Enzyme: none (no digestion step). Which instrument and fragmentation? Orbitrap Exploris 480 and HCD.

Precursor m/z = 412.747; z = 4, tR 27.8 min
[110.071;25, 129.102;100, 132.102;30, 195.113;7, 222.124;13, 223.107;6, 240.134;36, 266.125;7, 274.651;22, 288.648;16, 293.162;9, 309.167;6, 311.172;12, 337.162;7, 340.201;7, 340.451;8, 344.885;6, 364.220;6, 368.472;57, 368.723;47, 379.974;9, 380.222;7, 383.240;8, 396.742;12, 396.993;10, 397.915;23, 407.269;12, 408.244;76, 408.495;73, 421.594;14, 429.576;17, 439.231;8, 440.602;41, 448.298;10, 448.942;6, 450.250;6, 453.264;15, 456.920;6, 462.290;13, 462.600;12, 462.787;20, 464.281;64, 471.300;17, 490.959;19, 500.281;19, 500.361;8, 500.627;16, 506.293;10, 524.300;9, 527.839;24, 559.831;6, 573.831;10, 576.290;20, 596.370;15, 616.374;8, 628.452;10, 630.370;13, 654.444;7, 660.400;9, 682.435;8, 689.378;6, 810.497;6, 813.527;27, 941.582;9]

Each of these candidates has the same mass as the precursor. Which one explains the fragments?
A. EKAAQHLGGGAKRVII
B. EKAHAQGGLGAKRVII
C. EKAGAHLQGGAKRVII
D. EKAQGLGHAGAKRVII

Answer: C
Count of matched b and y ions: 9 for A, 7 for B, 15 for C and 9 for D.

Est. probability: 0.99
Fragment ions:
  110.071 imm H
  132.102 y1
  240.134 b2-18
  266.125 int GAH
  288.648 b6-18^2
  311.172 b3-18
  337.162 int AGAH
  397.915 y11^3
  407.269 y8^2
  408.244 prec-18^4
  408.495 prec-17^4
  421.594 y12^3
  439.231 b5-18
  440.602 y13^3
  462.787 y9-17^2
  464.281 y14^3
  471.300 y9^2
  500.361 y4
  506.293 b15^3
  527.839 y10^2
  576.290 b6-18
  596.370 y11^2
  628.452 y5
  660.400 y13^2
  689.378 b7-18
  813.527 y8
  941.582 y9